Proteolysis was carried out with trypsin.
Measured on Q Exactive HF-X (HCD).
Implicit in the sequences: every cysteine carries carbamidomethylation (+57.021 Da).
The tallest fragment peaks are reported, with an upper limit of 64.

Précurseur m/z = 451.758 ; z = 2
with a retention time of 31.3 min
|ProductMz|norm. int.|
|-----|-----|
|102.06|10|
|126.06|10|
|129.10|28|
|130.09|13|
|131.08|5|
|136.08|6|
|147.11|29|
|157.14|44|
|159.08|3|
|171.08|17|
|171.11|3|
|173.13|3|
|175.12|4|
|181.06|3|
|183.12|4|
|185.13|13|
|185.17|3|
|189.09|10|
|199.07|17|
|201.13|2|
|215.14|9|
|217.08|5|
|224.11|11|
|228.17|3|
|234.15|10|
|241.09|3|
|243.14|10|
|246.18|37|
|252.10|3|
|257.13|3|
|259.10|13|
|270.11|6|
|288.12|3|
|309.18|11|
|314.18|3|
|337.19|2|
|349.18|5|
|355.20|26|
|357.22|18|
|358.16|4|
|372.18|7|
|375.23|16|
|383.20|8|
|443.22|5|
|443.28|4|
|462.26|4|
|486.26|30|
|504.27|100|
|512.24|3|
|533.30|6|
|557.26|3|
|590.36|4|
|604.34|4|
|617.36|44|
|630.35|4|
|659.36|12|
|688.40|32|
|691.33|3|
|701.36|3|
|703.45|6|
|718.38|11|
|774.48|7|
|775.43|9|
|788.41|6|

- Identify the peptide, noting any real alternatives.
  1. ALNAAIDSK | 99%

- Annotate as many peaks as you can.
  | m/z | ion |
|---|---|
| 147.11 | y1 +K |
| 234.15 | y2 +S |
| 349.18 | y3 +D |
| 462.26 | y4 +I |
| 533.30 | y5 +A |
| 604.34 | y6 +A |
| 718.38 | y7 +N |
| 185.13 | b2 +AL |
| 129.10 | y1-H2O |
| 130.09 | y1-NH3 |
| 701.36 | y7-NH3 |
| 157.14 | a2 |